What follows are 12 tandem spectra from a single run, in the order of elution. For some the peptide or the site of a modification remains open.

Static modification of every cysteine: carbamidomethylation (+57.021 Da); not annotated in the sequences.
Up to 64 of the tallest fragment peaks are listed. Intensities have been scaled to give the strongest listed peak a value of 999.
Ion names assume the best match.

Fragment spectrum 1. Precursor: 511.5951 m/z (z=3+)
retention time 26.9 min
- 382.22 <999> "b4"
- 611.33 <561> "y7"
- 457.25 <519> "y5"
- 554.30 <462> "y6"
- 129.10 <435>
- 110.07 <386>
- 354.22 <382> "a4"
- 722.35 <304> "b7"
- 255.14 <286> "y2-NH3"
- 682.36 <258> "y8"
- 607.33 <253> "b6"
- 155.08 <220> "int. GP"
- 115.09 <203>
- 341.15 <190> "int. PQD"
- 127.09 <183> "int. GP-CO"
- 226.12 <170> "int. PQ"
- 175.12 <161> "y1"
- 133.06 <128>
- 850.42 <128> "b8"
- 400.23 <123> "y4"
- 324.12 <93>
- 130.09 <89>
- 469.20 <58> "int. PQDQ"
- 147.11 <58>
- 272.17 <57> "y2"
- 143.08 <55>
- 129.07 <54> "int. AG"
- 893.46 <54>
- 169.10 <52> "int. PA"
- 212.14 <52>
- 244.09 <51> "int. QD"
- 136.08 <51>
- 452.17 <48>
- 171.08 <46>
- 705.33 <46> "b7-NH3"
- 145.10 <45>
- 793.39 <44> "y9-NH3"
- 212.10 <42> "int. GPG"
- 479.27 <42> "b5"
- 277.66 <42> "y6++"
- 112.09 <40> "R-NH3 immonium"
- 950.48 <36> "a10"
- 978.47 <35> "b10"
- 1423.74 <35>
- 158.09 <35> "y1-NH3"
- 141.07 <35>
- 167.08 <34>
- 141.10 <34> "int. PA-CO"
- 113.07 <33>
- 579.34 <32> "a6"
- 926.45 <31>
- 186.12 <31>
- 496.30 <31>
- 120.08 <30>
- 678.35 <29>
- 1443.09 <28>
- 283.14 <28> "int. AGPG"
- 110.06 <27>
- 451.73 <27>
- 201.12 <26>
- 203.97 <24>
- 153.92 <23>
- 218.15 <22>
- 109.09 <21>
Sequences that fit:
1. RGPAPQDQAGPGGAPR picked at isotope +1 [fairly high]
Observed mass: 1531.763 Da (M+1 peak)

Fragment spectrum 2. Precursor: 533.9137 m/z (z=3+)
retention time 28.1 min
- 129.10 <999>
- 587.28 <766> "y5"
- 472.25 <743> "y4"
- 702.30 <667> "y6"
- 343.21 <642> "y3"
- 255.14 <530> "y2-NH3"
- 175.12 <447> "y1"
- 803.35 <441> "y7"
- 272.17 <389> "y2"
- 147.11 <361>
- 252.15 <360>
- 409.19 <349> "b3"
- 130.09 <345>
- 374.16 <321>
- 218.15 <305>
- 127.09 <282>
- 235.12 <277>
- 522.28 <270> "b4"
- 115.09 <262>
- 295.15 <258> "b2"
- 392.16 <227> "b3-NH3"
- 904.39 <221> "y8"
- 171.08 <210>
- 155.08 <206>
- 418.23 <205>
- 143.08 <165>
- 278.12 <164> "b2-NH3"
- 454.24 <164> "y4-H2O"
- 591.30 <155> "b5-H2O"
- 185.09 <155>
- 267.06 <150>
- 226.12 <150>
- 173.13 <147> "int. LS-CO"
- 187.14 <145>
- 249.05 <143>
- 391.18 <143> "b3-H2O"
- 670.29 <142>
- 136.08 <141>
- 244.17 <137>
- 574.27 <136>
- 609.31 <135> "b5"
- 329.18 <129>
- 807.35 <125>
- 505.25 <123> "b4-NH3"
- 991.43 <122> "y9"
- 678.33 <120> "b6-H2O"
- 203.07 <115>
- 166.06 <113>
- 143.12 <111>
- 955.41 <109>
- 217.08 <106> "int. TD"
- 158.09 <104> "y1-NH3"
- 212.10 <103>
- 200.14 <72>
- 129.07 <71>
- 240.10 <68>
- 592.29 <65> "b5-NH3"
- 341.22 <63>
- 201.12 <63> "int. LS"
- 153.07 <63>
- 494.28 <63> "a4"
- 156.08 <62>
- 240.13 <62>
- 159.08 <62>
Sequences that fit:
1. HR(+0.98)NLSSTTDDEAPR [medium]
2. HRN(+0.98)LSSTTDDEAPR [very low]
These differ only in where the modification sits.
Observed mass: 1598.719 Da

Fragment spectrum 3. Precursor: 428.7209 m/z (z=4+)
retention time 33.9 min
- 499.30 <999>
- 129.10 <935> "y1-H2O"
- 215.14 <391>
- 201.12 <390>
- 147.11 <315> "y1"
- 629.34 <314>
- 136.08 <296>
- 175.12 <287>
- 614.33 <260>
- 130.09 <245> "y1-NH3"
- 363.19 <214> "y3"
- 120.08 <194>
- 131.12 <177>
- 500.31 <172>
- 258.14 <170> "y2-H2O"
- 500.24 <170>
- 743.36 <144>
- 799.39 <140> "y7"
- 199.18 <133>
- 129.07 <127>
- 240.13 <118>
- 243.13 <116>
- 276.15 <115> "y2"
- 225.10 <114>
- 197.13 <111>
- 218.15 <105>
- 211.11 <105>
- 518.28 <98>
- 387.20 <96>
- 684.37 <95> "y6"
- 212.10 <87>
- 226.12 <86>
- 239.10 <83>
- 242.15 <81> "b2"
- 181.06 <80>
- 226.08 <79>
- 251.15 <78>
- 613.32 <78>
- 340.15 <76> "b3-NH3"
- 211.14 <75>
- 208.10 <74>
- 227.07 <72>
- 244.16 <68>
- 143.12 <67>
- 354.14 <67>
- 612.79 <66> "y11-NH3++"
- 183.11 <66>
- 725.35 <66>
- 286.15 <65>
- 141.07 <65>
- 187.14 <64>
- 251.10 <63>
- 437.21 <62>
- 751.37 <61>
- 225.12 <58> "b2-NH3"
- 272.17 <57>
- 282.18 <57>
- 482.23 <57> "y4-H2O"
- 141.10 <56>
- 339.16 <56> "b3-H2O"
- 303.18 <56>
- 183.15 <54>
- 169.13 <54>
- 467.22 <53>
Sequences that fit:
1. LQDLQGEKDALHSEK picked at isotope +1 [fairly high]
Observed mass: 1710.854 Da (M+1 peak)

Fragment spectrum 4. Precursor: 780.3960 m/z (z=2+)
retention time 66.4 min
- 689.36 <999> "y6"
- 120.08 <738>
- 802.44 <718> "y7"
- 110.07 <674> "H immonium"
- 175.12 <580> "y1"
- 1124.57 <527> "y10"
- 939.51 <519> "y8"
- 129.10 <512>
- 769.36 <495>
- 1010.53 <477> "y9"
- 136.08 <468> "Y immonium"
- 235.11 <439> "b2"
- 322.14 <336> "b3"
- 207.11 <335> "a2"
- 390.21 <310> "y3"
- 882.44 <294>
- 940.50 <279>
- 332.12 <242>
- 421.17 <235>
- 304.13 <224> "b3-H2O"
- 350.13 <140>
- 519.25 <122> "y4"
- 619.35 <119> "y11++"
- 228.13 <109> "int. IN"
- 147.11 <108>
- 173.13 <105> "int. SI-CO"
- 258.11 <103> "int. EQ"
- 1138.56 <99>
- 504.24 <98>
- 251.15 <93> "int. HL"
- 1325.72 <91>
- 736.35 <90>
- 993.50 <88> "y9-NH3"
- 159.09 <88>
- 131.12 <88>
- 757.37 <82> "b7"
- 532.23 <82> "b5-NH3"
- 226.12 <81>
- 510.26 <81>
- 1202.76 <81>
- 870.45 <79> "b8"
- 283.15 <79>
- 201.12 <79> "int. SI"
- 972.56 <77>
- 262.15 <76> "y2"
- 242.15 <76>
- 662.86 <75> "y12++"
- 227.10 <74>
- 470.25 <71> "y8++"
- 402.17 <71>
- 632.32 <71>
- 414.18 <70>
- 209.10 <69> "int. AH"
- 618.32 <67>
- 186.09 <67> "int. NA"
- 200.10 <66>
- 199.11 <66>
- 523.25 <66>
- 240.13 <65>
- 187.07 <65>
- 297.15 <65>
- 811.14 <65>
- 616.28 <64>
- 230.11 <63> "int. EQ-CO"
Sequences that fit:
1. YASINAHLGIEQSR picked at isotope +1 [fairly high]
Observed mass: 1558.777 Da (M+1 peak)

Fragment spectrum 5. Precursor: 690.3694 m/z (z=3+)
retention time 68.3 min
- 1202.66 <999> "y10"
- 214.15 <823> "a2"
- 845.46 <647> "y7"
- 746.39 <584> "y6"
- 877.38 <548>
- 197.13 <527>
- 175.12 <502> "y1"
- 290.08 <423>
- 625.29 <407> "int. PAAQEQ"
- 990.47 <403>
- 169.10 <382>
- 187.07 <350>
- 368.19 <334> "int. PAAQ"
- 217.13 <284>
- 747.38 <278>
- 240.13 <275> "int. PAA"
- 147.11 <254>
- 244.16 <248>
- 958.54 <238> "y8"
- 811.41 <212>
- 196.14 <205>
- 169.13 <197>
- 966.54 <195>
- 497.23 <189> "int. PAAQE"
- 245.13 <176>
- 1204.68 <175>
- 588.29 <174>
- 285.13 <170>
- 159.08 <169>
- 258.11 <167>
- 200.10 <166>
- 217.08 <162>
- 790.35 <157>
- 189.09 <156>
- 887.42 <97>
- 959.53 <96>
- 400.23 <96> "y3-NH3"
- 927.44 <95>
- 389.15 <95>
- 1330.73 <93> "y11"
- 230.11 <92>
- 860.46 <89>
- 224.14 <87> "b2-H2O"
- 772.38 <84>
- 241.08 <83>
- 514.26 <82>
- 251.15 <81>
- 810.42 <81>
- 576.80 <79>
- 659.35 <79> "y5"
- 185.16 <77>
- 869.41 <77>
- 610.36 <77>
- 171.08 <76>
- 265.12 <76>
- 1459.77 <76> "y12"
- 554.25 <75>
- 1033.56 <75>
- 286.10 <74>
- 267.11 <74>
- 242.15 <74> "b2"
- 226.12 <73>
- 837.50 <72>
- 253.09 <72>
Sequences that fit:
1. QIPAAQEQPFIVSNQNKR picked at isotope +1 [fairly high]
Observed mass: 2068.086 Da (M+1 peak)

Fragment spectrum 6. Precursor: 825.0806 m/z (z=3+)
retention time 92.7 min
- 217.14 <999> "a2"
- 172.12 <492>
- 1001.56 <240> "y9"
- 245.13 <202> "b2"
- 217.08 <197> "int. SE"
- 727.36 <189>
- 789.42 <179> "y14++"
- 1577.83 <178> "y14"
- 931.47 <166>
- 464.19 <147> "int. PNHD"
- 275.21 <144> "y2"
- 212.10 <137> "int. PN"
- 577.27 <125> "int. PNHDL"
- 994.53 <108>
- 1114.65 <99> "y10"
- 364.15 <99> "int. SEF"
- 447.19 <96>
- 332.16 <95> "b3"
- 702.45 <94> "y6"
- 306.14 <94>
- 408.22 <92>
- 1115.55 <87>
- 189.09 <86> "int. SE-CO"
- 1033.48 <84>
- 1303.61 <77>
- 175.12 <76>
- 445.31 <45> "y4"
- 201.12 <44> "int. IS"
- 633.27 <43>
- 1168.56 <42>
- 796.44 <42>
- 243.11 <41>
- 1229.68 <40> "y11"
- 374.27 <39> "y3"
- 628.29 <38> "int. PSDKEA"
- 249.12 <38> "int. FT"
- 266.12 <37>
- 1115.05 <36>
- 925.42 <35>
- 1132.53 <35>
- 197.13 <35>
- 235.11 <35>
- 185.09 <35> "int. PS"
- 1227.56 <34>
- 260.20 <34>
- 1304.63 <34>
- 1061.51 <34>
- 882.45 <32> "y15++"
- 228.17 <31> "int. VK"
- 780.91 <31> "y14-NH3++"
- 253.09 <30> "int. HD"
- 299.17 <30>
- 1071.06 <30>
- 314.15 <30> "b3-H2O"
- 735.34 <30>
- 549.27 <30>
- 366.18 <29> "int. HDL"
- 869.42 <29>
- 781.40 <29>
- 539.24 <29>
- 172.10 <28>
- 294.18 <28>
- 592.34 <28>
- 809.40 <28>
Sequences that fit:
1. MISEFTWPNHDLPSDKEAVKK picked at isotope +1 [fairly high]
Observed mass: 2472.220 Da (M+1 peak)

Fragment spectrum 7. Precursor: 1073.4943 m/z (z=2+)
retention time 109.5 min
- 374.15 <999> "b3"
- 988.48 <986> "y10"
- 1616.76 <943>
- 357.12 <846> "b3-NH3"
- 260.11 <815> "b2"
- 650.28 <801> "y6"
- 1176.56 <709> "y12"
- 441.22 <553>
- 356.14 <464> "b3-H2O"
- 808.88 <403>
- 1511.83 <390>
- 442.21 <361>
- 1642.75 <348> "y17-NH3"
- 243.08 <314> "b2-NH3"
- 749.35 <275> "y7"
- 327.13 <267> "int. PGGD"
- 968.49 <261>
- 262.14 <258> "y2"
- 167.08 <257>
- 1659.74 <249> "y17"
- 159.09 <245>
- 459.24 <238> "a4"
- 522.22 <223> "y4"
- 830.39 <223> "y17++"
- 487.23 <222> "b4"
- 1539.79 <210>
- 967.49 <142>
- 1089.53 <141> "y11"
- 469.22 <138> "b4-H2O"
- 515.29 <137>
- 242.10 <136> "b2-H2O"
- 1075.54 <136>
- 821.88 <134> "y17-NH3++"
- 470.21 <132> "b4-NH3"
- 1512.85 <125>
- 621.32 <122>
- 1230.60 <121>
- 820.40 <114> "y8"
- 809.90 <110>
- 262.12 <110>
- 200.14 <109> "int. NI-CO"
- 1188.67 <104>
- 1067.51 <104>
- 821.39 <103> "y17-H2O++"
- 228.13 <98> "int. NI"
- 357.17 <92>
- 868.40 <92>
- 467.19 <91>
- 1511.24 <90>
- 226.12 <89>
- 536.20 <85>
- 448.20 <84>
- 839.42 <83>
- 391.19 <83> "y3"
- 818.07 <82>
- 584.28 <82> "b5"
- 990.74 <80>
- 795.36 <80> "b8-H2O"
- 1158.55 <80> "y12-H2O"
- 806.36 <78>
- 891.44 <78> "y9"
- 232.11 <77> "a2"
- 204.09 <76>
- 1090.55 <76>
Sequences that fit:
1. QMNIPGGDR(+0.98)STPAAVGAMEDK [high]
Observed mass: 2144.974 Da

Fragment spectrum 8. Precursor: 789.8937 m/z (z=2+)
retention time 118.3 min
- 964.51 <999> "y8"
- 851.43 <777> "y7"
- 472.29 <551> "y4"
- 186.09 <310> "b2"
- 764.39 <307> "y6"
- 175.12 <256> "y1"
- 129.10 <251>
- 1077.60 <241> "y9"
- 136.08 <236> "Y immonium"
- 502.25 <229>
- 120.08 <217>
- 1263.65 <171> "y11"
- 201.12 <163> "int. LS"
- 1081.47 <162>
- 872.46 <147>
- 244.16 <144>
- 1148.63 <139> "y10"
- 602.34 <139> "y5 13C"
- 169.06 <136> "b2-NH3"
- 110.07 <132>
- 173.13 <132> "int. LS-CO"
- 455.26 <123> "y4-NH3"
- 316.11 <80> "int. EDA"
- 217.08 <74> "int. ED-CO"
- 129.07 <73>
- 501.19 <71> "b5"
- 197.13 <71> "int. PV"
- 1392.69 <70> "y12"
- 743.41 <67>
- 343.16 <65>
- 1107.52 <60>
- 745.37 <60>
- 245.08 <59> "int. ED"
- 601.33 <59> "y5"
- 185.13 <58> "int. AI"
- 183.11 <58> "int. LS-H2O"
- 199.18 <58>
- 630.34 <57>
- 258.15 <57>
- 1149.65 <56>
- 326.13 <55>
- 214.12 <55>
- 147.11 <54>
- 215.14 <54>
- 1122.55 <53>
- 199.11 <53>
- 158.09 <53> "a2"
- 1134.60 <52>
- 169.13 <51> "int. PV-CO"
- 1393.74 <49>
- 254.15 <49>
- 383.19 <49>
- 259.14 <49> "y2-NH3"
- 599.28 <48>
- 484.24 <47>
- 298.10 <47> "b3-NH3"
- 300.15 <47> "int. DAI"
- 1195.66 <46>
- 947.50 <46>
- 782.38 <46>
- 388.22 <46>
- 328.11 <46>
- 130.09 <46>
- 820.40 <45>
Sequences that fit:
1. GQEDAILSYEPVTR picked at isotope +1 [fairly high]
Observed mass: 1577.773 Da (M+1 peak)

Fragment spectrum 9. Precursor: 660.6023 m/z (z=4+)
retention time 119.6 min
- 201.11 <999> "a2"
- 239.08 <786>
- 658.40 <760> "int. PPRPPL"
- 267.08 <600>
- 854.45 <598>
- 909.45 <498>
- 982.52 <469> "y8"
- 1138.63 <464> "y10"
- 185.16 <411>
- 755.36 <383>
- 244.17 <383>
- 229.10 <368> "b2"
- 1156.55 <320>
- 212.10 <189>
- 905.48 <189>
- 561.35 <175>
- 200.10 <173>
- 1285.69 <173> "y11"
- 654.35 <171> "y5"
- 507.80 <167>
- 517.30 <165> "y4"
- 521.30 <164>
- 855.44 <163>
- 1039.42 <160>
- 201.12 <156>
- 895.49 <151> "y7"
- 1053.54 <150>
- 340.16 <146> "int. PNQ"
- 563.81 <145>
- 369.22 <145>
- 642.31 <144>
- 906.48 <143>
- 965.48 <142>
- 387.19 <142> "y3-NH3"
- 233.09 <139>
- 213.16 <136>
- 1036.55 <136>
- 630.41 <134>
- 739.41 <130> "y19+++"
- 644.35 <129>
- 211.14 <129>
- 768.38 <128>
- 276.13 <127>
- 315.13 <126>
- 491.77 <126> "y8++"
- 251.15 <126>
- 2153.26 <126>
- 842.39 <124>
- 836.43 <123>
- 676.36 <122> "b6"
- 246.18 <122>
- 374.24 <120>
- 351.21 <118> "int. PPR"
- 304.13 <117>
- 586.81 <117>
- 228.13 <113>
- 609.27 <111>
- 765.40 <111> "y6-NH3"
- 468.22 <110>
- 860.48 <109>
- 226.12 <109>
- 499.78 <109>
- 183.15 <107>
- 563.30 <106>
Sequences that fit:
1. PMPPRPPLPNQQFGVSLQHLQEK picked at isotope +1 [medium]
2. PMPPRPPLPN(+0.98)QQFGVSLQHLQEK [very low]
Deamidation and a 13C precursor both add about 1 Da.
Observed mass: 2638.380 Da (M+1 peak)

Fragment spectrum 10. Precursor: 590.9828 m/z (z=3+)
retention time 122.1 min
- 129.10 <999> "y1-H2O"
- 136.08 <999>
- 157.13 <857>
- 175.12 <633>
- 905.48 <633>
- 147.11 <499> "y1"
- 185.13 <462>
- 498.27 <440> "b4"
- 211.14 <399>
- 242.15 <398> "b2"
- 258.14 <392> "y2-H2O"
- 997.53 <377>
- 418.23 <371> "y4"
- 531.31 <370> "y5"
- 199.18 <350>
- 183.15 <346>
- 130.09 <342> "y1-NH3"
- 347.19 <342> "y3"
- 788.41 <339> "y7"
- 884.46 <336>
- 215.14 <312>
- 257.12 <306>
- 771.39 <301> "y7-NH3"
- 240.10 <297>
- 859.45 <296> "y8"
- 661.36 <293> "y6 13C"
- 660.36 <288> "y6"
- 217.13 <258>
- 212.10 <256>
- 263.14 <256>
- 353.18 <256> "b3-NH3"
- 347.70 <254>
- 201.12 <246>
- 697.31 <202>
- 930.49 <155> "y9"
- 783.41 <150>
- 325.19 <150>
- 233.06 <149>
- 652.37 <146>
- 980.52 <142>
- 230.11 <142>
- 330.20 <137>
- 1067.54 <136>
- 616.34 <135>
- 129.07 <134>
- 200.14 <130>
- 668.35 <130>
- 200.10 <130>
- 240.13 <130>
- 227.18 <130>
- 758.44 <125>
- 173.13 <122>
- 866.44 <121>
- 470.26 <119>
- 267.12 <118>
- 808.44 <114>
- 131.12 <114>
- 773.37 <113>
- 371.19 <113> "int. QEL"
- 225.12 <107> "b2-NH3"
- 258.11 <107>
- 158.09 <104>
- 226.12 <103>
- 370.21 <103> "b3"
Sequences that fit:
1. LQQQLTQAAQELAAEK picked at isotope +1 [fairly high]
Observed mass: 1769.927 Da (M+1 peak)

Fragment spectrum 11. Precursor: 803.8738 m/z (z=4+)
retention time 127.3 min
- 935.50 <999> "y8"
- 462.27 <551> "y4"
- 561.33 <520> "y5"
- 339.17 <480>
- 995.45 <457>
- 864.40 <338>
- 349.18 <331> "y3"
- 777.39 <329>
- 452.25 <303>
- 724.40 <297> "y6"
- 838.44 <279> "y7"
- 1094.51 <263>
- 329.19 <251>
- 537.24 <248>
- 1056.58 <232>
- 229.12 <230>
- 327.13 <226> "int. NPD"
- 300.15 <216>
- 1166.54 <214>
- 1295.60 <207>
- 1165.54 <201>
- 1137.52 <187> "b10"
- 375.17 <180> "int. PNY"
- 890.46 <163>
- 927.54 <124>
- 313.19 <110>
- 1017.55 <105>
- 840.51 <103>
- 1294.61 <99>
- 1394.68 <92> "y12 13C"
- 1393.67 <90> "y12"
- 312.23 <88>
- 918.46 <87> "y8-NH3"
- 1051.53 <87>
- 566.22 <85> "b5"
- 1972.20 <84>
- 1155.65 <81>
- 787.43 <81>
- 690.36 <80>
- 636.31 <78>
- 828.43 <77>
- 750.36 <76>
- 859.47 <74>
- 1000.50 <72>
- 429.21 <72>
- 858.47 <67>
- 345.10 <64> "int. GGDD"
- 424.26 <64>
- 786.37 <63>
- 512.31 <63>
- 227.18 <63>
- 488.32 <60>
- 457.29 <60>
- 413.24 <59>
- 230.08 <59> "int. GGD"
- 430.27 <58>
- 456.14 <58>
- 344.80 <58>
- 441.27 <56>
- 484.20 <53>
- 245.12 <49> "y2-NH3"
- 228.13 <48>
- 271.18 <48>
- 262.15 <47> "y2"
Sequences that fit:
1. PSDEHKTDLNPDNLQGGDDLDPNYVLSSR picked at isotope +1 [medium]
2. PSDEHKTDLNPDN(+0.98)LQGGDDLDPNYVLSSR [very low]
Observed mass: 3211.466 Da (M+1 peak)

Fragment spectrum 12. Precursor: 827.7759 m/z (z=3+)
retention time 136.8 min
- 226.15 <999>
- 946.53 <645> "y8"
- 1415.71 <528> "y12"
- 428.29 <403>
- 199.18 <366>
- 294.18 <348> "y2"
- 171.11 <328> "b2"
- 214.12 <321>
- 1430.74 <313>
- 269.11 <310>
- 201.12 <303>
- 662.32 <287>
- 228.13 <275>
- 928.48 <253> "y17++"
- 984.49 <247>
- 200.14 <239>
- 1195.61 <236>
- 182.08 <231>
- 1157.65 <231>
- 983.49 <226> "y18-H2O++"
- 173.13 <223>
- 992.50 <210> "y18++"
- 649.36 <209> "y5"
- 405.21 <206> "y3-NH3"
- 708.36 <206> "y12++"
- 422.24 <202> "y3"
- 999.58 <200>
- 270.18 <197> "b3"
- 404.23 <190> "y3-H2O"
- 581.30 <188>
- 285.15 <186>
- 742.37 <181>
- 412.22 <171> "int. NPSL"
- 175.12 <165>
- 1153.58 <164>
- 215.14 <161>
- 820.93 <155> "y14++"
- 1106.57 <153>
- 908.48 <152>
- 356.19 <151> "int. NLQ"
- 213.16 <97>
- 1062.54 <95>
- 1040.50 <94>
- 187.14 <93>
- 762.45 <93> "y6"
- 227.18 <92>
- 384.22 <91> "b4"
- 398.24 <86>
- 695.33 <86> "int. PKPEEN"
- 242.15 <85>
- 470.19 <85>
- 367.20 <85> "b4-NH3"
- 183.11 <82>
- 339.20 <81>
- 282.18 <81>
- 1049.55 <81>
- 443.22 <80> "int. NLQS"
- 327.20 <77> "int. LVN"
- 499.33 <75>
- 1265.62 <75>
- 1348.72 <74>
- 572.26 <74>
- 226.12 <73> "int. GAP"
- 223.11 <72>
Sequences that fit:
1. GLVNLQSGAPKPEENPSLNIQFK picked at isotope +1 [fairly high]
Observed mass: 2480.306 Da (M+1 peak)

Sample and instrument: The sample comes from Homo sapiens. Recorded for this sample: material: colon mucosa biopsy; clinical group: rheumatoid arthritis, gastrointestinal healthy; method: label-free LC-MS/MS, Q Exactive Plus, positive DDA. The digesting enzyme was trypsin. Fragmented by HCD.